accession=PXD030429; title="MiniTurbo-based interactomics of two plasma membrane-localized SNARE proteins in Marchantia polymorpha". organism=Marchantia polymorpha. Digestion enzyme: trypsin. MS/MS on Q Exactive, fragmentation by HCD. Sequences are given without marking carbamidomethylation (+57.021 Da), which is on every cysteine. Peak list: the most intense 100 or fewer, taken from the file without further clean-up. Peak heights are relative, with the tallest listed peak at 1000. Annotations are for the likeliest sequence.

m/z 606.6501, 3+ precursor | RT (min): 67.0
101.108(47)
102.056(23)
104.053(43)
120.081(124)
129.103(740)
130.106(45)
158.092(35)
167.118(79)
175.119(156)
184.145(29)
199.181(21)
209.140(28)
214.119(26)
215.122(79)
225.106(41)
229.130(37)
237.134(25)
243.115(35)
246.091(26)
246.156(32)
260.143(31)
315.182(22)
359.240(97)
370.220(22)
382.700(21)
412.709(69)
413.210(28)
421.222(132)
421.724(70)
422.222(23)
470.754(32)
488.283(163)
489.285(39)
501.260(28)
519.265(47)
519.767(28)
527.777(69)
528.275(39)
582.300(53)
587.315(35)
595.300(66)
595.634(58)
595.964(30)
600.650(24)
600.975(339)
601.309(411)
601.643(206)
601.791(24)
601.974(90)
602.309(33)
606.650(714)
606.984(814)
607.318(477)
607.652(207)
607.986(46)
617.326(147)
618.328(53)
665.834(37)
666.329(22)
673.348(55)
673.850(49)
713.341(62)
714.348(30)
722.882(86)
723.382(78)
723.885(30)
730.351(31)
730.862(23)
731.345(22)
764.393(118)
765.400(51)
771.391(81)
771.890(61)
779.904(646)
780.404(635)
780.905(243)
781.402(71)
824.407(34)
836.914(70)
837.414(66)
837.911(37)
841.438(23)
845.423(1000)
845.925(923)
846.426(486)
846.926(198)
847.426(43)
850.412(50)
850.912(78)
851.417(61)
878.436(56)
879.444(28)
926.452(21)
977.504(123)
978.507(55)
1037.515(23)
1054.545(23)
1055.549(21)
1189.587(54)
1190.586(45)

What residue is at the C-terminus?
It is arginine (R).

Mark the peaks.
a(1) at 101.108; immonium E at 102.056; immonium M at 104.053; immonium F at 120.081; y(1)-NH3 at 158.092; y(1) at 175.119; NV internal at 214.119; y(2)-NH3 at 229.130; b(2)-NH3 at 243.115; MN internal at 246.091; y(2) at 246.156; b(2) at 260.143; b(5)^2+ at 315.182; y(3) at 359.240; NVR internal at 370.220; y(6)^2+ at 382.700; b(7)-NH3^2+ at 412.709; b(7)-NH3^2+ isotope at 413.210; b(7)^2+ at 421.222; b(7)^2+ isotope at 421.724; b(7)^2+ 2nd isotope at 422.222; b(8)^2+ at 470.754; y(4) at 488.283; y(4) isotope at 489.285; MNVR internal at 501.260; b(9)-NH3^2+ at 519.265; b(9)-NH3^2+ isotope at 519.767; b(9)^2+ at 527.777; b(9)^2+ isotope at 528.275; y(10)^2+ at 595.300; precursor-H2O^3+ at 600.650; precursor-NH3^3+ at 600.975; b(10)^2+ at 601.309; precursor^3+ at 606.650; precursor^3+ isotope at 606.984; precursor^3+ 2nd isotope at 607.318; precursor^3+ 3rd isotope at 607.652; y(5) at 617.326; y(5) isotope at 618.328; b(11)^2+ at 665.834; y(11)^2+ at 673.348; y(11)^2+ isotope at 673.850; y(12)^2+ at 722.882; y(12)^2+ isotope at 723.382; y(12)^2+ 2nd isotope at 723.885; b(12)^2+ at 730.351; y(6) at 764.393; y(6) isotope at 765.400; y(13)-NH3^2+ at 771.391; y(13)-NH3^2+ isotope at 771.890; y(13)^2+ at 779.904; y(13)^2+ isotope at 780.404; y(13)^2+ 2nd isotope at 780.905; y(13)^2+ 3rd isotope at 781.402; b(7)-NH3 at 824.407; y(14)-NH3^2+ at 836.914; y(14)-NH3^2+ isotope at 837.414; y(14)-NH3^2+ 2nd isotope at 837.911; b(7) at 841.438; y(14)^2+ at 845.423; y(14)^2+ isotope at 845.925; y(14)^2+ 2nd isotope at 846.426; y(14)^2+ 3rd isotope at 846.926; y(7) at 878.436; y(7) isotope at 879.444; y(8) at 977.504; y(8) isotope at 978.507; b(9)-NH3 at 1037.515; b(9) at 1054.545; b(9) isotope at 1055.549; y(10) at 1189.587; y(10) isotope at 1190.586

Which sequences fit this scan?
KMNVRPDVNFEELAR
Conf.: 99%

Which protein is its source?
AAA+ ATPase domain-containing protein (AXG93_862s1010, A0A176WJA4), residues 357 to 371.

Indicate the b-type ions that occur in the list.
b2, b5, b7, b8, b9, b10, b11 and b12.

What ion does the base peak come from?
Ion: y(14)^2+. m/z: 845.423. Corresponds to the last 14 residues (MNVRPDVNFEELAR), charge 2+.

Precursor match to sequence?
Referenced to the computed m/z of 606.6491, the error is +1.7 ppm.